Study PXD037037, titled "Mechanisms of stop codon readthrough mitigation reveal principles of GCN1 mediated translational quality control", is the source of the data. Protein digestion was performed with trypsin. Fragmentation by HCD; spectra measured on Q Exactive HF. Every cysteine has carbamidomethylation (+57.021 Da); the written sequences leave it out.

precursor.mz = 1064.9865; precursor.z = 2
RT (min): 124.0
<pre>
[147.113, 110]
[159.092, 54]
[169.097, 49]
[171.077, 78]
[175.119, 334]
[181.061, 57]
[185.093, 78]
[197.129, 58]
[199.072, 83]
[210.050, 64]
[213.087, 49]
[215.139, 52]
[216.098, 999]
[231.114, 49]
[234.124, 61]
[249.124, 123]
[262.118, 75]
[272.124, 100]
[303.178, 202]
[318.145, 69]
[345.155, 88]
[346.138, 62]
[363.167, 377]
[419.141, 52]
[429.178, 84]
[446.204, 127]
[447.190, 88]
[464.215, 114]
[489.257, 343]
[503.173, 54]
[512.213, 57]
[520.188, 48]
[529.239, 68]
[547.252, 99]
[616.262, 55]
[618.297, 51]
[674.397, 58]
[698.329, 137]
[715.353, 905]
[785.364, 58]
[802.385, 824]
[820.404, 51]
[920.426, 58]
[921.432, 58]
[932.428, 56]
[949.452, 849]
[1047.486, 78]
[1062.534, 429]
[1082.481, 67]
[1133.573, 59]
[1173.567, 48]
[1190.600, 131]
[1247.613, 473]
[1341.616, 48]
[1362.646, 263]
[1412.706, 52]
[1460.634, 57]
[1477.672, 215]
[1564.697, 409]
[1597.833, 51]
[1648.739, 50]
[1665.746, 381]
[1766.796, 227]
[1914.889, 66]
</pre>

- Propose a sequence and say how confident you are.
  TNFTTSDDGQIFSPEWQR
Confidence: confident

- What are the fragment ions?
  {"imm. W": 159.092, "y1": 175.119, "int SP": 185.093, "b2-NH3": 199.072, "b2": 216.098, "int FT-H2O": 231.114, "int NF-CO": 234.124, "int FT": 249.124, "int NF": 262.118, "y2": 303.178, "b3-H2O": 345.155, "b3-NH3": 346.138, "b3": 363.167, "int TSDD": 419.141, "b4-H2O": 446.204, "b4-NH3": 447.190, "b4": 464.215, "y3": 489.257, "b5-H2O": 547.252, "y4": 618.297, "y5-NH3": 698.329, "y5": 715.353, "y6-NH3": 785.364, "y6": 802.385, "y7-NH3": 932.428, "y7": 949.452, "y8": 1062.534, "y9-NH3": 1173.567, "y9": 1190.600, "y10": 1247.613, "y11": 1362.646, "y12-NH3": 1460.634, "y12": 1477.672, "y13": 1564.697, "y14-NH3": 1648.739, "y14": 1665.746, "y15": 1766.796}

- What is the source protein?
  DNA topoisomerase (top-3b, H1UBJ9, Caenorhabditis elegans), residues 246 to 263.

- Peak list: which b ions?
  b2, b3 and b4.

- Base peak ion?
  At m/z 216.098: b2, corresponding to the first 2 residues (TN), charge 1+.